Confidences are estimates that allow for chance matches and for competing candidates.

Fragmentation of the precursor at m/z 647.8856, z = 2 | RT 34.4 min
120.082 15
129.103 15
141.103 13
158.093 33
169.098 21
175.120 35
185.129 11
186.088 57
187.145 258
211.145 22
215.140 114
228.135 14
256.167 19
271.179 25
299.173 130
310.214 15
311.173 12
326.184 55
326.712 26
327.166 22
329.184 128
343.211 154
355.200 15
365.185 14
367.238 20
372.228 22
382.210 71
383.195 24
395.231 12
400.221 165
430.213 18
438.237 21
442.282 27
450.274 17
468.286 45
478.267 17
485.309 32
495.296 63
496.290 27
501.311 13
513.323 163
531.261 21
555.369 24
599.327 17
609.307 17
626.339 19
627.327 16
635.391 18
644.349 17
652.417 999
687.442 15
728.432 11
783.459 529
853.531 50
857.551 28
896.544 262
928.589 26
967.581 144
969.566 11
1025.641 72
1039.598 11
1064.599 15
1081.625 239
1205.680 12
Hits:
1. AALADPAALAALAR [90%]
Mods: none | Theoretical neutral mass: 1293.7405 Da | Precursor error: +12.5 ppm | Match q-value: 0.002 | Neutral mass: 1293.757 Da | Order not fixed by the main ion series: A1-L3, A4-D5, P6-L9, A10-A13
Explained peaks: y_1-NH3 = 158.093 | y_1 = 175.120 | b_3 = 256.167 | y_5 = 501.311 | y_9 = 853.531 | y_11 = 1039.598
Probably mixed in: TLNALMPLVPAR (2+, m/z 648.38): b_2 = 215.140 | b_3 = 329.184 | y_3 = 343.211 | b_4 = 400.221 | y_4 = 442.282 | b_6 = 644.349 | y_6 = 652.417 | y_7 = 783.459 | y_8 = 896.544 | y_9 = 967.581 | y_10 = 1081.625

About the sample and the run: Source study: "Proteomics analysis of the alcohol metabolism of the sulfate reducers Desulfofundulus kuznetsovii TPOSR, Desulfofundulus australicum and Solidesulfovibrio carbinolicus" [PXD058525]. Conditions of this sample: material: cells; genotype: wild type; treatment: electron donor: methanol; dose: 20 mM; medium: sulfate basal medium with cobalt and vitamin B12; time: mid-exponential phase. Digestion: trypsin. Run on Orbitrap Exploris 480, fragmented with HCD.